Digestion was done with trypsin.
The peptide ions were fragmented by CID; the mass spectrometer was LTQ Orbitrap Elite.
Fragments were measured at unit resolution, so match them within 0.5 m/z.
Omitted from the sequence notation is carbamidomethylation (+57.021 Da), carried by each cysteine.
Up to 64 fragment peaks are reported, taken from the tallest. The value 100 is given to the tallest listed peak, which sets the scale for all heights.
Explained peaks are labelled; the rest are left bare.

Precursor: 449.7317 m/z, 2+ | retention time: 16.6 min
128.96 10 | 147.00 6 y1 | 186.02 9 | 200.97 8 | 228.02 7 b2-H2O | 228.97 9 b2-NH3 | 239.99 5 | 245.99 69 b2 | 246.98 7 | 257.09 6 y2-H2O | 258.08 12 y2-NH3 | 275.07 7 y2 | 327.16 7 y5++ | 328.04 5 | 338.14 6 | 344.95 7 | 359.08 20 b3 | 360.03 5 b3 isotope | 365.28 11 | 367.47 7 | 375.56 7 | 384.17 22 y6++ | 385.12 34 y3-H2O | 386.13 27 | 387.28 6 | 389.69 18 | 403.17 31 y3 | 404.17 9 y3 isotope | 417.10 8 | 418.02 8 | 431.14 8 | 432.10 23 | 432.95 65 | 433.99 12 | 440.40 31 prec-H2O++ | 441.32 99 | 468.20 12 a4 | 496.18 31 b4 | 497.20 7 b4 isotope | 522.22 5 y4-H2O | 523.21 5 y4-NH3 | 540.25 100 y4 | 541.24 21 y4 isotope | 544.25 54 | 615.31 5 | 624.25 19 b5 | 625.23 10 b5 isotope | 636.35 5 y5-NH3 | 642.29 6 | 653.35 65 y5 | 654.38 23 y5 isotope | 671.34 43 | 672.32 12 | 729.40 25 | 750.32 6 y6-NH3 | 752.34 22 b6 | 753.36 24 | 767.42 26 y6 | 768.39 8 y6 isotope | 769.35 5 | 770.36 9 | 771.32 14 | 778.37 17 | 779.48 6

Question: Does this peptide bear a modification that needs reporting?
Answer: None.

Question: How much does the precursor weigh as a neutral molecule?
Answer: 897.449 Da = 2 × (m/z − 1.00728).

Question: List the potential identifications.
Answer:
1. MNIHQQK [99%]

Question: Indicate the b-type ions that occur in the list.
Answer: b2, b3, b4, b5 and b6.

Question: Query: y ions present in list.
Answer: y1, y2, y3, y4, y5 and y6.

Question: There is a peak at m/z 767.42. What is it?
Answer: mz=767.42; ion=y6; description=the last 6 residues (NIHQQK), charge 1+